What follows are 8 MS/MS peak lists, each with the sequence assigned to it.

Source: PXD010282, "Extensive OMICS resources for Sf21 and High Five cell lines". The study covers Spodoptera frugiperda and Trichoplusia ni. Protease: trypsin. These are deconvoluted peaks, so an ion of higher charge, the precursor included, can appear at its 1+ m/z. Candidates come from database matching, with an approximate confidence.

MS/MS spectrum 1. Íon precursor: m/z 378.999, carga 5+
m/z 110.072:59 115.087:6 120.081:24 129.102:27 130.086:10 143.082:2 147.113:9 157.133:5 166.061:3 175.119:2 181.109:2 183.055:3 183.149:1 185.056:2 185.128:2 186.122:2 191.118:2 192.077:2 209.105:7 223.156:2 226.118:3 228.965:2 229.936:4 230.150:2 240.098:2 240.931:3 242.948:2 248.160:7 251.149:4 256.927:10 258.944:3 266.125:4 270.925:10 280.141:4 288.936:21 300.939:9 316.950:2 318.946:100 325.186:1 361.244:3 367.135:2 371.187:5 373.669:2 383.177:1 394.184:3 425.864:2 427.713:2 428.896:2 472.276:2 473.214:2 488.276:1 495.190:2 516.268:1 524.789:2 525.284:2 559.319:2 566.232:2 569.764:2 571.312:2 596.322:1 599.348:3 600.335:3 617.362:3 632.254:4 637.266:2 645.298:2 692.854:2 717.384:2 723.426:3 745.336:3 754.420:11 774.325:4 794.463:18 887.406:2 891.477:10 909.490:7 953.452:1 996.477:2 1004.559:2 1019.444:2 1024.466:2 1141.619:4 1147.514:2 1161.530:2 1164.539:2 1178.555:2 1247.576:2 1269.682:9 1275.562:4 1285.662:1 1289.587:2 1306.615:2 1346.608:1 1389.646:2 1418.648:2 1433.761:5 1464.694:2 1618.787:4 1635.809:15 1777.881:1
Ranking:
- LAAHNN(deam)GAHIHHQQLTK (95%)
Theoretical neutral mass: 1889.9609 Da
Neutral mass: 1889.959 Da
Peak labels: y1+ +K (147.113); y2+ +T (248.160); y3+ +L (361.244); y5+ +QQ (617.362); y6+ +H (754.420); y7+ +H (891.477); y8+ +I (1004.559); y9+ +H (1141.619); y9++ (571.312); y11+ +GA (1269.682); y12++ +N(deam) (692.854); y14+ +HN (1635.809); y16+ +AA (1777.881); b2+ +LA (185.128); b9+ (887.406); y1-H2O+ (129.102); y1-NH3+ (130.086); y2-H2O+ (230.150); y4-NH3+ (472.276); y5-H2O+ (599.348); y5-NH3+ (600.335); y14-NH3+ (1618.787); a2+ (157.133); int. GAH (266.125); int. AAH (280.141); int. HNN(deam) (367.135); int. HQQ (394.184); int. IHHQ (516.268); immonium H (110.072)

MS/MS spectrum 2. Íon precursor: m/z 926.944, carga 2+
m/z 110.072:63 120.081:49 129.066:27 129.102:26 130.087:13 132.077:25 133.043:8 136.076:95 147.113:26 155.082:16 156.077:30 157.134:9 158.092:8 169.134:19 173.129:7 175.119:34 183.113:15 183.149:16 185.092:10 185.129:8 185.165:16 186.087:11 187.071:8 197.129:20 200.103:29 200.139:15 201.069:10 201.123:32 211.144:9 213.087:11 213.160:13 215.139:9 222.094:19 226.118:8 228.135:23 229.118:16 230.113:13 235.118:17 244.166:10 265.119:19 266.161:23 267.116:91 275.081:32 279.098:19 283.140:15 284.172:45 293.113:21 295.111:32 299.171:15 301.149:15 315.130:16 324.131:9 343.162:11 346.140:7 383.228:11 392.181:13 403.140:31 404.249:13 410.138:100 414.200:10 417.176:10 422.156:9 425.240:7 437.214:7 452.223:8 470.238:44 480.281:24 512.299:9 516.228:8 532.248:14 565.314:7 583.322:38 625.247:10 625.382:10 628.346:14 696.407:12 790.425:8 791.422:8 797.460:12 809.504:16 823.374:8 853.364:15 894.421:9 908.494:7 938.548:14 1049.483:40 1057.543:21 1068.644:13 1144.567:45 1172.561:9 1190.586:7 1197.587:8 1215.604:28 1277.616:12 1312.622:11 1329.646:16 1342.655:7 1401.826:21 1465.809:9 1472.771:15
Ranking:
- MYDLNASMETILGEHK picked at isotope +1 (90%)
Theoretical neutral mass: 1850.8543 Da
Neutral mass: 1851.873 Da (M+1 peak)
Peak labels: y1+ +K (147.113); y2+ +H (284.172); y4+ +GE (470.238); y5+ +L (583.322); y6+ +I (696.407); y9+ +MET (1057.543); y10+ +S (1144.567); y11+ +A (1215.604); y12+ +N (1329.646); b2+ +MY (295.111); b3+ +D (410.138); y1-H2O+ (129.102); y1-NH3+ (130.087); y2-H2O+ (266.161); y4-H2O+ (452.223); y5-H2O+ (565.314); y11-H2O+ (1197.587); y12-NH3+ (1312.622); a2+ (267.116); int. LNA (299.171); int. GEH (324.131); int. DLN (343.162); int. YDL (392.181); int. DLNA (414.200); int. LGEH (437.214); immonium H (110.072); immonium Y (136.076)

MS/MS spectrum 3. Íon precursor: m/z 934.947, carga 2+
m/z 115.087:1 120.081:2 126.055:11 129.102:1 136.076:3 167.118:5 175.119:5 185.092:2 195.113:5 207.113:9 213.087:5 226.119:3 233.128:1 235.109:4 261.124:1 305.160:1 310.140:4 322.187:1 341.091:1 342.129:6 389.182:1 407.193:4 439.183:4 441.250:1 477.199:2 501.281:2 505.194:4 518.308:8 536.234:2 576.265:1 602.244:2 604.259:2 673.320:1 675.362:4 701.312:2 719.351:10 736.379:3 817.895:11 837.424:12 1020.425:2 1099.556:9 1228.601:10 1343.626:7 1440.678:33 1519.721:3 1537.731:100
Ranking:
- SFPPPDEYVTW(diox)PVFR (90%)
Theoretical neutral mass: 1867.8781 Da
Neutral mass: 1867.879 Da
Peak labels: y1+ +R (175.119); y2+ +F (322.187); y4+ +PV (518.308); y5+ +W(diox) (736.379); y6+ +T (837.424); y8+ +YV (1099.556); y9+ +E (1228.601); y10+ +D (1343.626); y11+ +P (1440.678); y12+ +P (1537.731); y13++ +P (817.895); b2+ +SF (235.109); y2-NH3+ (305.160); y4-NH3+ (501.281); y5-NH3+ (719.351); y12-H2O+ (1519.721); a2+ (207.113); int. PP-CO (167.118); int. PD-CO (185.092); int. PP (195.113); int. PD (213.087); int. PPD (310.140); int. PDE (342.129); int. PPPD (407.193); int. PPDE (439.183); int. PDEY (505.194); int. PPPDE (536.234); int. PPDEY (602.244); int. PDEYV (604.259); int. PPDEYV (701.312); immonium F (120.081); immonium Y (136.076)

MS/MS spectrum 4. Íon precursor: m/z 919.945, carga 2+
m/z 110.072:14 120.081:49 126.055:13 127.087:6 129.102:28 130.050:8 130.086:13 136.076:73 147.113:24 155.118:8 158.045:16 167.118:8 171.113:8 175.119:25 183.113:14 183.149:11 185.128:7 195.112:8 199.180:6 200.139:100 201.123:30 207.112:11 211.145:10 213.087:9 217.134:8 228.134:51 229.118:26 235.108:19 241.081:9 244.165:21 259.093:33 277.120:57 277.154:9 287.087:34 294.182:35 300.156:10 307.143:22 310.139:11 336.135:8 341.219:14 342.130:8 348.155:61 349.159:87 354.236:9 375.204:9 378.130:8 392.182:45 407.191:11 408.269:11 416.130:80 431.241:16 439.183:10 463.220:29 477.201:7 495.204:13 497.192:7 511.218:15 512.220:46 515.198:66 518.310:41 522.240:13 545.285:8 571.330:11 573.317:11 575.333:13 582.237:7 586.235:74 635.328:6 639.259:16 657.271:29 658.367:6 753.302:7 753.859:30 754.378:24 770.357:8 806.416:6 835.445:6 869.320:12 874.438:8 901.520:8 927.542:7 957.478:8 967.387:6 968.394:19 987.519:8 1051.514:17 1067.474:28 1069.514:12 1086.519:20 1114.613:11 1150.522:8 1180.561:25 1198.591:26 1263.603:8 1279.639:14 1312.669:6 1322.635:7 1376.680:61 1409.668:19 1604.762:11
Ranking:
- NILGENFTDSLIM(ox)MPK (85%)
Theoretical neutral mass: 1837.8954 Da
Neutral mass: 1837.875 Da
Peak labels: y1+ +K (147.113); y2+ +P (244.165); y3+ +M (375.204); y4+ +M(ox) (522.240); y5+ +I (635.328); y7+ +SL (835.445); y9+ +TD (1051.514); y10+ +F (1198.591); b2+ +NI (228.134); b3+ +L (341.219); y1-H2O+ (129.102); y1-NH3+ (130.086); y5-CH4SO+ (571.330); y9-CH4SO+ (987.519); y10-H2O+ (1180.561); a2+ (200.139); immonium F (120.081)

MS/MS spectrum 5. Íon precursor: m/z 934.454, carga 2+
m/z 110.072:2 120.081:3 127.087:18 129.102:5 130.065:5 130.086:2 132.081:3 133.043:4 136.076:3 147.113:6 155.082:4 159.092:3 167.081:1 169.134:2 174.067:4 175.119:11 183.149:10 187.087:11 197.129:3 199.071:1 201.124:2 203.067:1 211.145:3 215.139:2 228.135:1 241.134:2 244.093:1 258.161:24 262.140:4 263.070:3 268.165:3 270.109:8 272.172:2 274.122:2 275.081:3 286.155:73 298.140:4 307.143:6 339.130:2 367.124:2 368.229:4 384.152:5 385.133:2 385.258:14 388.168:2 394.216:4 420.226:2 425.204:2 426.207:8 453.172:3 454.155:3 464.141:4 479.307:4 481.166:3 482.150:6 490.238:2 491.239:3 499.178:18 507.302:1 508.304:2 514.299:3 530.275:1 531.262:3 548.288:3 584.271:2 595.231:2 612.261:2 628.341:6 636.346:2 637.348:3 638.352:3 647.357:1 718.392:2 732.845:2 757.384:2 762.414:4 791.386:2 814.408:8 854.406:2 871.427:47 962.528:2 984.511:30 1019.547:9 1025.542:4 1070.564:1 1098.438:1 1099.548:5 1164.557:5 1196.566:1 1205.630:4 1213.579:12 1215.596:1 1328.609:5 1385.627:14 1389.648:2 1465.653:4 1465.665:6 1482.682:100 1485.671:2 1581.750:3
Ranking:
- VWVPGDNDIGGENEPIR picked at isotope +1 (99%)
Theoretical neutral mass: 1865.8908 Da
Neutral mass: 1866.893 Da (M+1 peak)
Peak labels: y1+ +R (175.119); y3+ +PI (385.258); y4+ +E (514.299); y5+ +N (628.341); y6+ +E (757.384); y7+ +G (814.408); y8+ +G (871.427); y9+ +I (984.511); y10+ +D (1099.548); y11+ +N (1213.579); y12+ +D (1328.609); y13+ +G (1385.627); y14+ +P (1482.682); y15+ +V (1581.750); y15++ (791.386); b2+ +VW (286.155); y3-NH3+ (368.229); y8-NH3+ (854.406); y14-NH3+ (1465.653); y14-H2O++ (732.845); a2+ (258.161); int. PG-CO (127.087); int. PG (155.082); int. VP-CO (169.134); int. PI-CO (183.149); int. VP (197.129); int. PI (211.145); int. IGG (228.135); int. EN (244.093); int. PGD (270.109); int. PGDN (384.152); int. PGDND (499.178); int. PGDNDI (612.261); immonium W (159.092)

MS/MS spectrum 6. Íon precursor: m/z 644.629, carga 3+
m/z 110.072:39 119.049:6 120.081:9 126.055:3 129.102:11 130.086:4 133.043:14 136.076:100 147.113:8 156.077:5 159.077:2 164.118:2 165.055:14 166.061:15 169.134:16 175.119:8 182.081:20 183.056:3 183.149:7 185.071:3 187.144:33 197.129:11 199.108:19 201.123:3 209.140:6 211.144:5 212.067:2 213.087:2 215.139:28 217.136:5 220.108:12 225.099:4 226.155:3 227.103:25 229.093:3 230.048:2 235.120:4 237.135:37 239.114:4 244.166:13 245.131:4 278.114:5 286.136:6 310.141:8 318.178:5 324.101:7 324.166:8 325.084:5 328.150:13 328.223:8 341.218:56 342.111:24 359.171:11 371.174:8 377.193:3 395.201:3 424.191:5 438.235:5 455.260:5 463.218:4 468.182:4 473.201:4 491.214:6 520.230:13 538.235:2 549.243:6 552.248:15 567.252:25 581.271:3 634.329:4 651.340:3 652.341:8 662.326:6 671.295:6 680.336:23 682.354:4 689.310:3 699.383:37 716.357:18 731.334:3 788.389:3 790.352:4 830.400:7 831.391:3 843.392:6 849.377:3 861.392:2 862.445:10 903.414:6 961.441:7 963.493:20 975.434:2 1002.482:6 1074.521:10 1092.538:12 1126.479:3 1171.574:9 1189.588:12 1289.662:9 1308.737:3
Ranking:
- VHSAGDIYNNATHPIC(cam)Y (99%)
Theoretical neutral mass: 1930.8632 Da
Neutral mass: 1930.865 Da
Termini: one end was not made by the enzyme
Peak labels: y1+ +Y (182.081); y2+ +C(cam) (342.111); y4+ +PI (552.248); y5+ +H (689.310); y6+ +T (790.352); y7+ +A (861.392); y8+ +N (975.434); b2+ +VH (237.135); b3+ +S (324.166); b4+ +A (395.201); b6+ +GD (567.252); b7+ +I (680.336); b8+ +Y (843.392); y2-H2O+ (324.101); b4-H2O+ (377.193); b6-H2O+ (549.243); b7-H2O+ (662.326); a2+ (209.140); a7+ (652.341); int. PIC(cam) (371.174); int. NATH (424.191); immonium H (110.072); immonium C(cam) (133.043); immonium Y (136.076)

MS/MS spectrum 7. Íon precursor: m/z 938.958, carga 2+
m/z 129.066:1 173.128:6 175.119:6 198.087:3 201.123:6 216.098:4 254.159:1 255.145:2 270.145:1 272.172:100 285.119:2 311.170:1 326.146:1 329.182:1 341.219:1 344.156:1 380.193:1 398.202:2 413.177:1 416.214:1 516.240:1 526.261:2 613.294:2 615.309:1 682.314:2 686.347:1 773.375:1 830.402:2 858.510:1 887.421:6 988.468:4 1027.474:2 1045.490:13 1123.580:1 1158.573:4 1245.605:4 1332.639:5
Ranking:
- SLAGSQSSLGTGGSAVEDPR picked at isotope +1 (99%)
Theoretical neutral mass: 1874.8970 Da
Neutral mass: 1875.901 Da (M+1 peak)
Peak labels: y1+ +R (175.119); y2+ +P (272.172); y4+ +ED (516.240); y5+ +V (615.309); y6+ +A (686.347); y7+ +S (773.375); y8+ +G (830.402); y9+ +G (887.421); y10+ +T (988.468); y11+ +G (1045.490); y12+ +L (1158.573); y13+ +S (1245.605); y14+ +S (1332.639); b2+ +SL (201.123); b4+ +AG (329.182); b5+ +S (416.214); y2-H2O+ (254.159); y2-NH3+ (255.145); y11-H2O+ (1027.474); b4-H2O+ (311.170); b5-H2O+ (398.202); b6-H2O+ (526.261); b7-H2O+ (613.294); a2+ (173.128); int. AG (129.066); int. SQ-H2O (198.087); int. SQ (216.098); int. AGSQ (344.156)

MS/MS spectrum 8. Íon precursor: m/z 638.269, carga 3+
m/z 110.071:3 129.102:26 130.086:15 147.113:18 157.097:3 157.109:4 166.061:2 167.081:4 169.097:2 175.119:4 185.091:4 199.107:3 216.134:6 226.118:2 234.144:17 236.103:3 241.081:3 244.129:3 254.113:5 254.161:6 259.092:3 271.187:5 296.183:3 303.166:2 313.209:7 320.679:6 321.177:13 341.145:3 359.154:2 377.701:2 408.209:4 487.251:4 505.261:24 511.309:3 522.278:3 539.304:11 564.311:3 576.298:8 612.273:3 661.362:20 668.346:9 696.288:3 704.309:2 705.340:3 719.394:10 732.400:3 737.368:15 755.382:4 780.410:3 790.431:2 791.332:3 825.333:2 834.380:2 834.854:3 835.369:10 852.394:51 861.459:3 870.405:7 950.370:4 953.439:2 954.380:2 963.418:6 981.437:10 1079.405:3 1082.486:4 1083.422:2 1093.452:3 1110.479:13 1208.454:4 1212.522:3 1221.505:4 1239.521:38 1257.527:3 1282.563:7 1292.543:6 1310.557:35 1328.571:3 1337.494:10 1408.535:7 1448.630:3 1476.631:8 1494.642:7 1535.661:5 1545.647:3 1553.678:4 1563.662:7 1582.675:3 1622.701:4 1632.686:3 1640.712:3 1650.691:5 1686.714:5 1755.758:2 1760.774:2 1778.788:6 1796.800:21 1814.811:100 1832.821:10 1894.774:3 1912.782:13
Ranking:
- RRPEES(ph)DEEEAPSSSK (95%)
Theoretical neutral mass: 1911.7847 Da
Neutral mass: 1911.785 Da
Peak labels: y1+ +K (147.113); y2+ +S (234.144); y3+ +S (321.177); y4+ +S (408.209); y5+ +P (505.261); y6+ +A (576.298); y7+ +E (705.340); y8+ +E (834.380); y9+ +E (963.418); b2+ +RR (313.209); b2++ (157.109); b4+ +PE (539.304); b5+ +E (668.346); b7+ +S(ph)D (950.370); b8+ +E (1079.405); b9+ +E (1208.454); b10+ +E (1337.494); b11+ +A (1408.535); y1-H2O+ (129.102); y1-NH3+ (130.086); y2-H2O+ (216.134); y3-H2O+ (303.166); y5-H2O+ (487.251); y5-H2O++ (244.129); b2-NH3+ (296.183); b4-NH3+ (522.278); b6-H3PO4+ (737.368); b7-H3PO4+ (852.394); b8-H3PO4+ (981.437); b9-H3PO4+ (1110.479); b10-H3PO4+ (1239.521); b11-H3PO4+ (1310.557); b12-H3PO4++ (704.309); b13-H3PO4+ (1494.642); b15-H3PO4++ (834.854); a4+ (511.309); precursor+ (1912.782); int. PS-CO (157.097); int. PS-H2O (167.081); int. AP (169.097); int. PS (185.091); int. EE-H2O (241.081); int. RP (254.161); int. EE (259.092); int. PSSS (359.154)